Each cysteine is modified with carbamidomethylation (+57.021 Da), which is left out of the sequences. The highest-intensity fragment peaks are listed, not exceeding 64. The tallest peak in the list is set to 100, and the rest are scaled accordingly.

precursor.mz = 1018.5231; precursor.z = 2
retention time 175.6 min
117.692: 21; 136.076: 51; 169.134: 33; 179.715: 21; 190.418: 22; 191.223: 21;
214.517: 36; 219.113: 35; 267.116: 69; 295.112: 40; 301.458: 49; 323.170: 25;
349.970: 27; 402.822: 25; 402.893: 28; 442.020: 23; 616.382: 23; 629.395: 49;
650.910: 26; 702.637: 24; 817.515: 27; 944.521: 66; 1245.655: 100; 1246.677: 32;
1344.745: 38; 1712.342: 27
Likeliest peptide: YMGSGPVVAMVWEGLNVVK
Certainty: 0.90
PTMs: none | Calculated monoisotopic mass: 2035.0271 Da | Bonds covered: 5 of 18 | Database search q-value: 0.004 | Neutral mass: 2035.032 Da | Order not fixed by the main ion series: Y1-M2, G3-V7, A9-V11, W12-E13, G14-K19
Identified fragments:
- y6, 629.395
- y8 +WE, 944.521
- y11 +AMV, 1245.655
- y12 +V, 1344.745
- b2 +YM, 295.112
- a2, 267.116
- Imm-Y, 136.076

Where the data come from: The specimen is from Sus scrofa domesticus. Proteolytic enzyme: trypsin. Instrument = Q Exactive HF; fragmentation = HCD.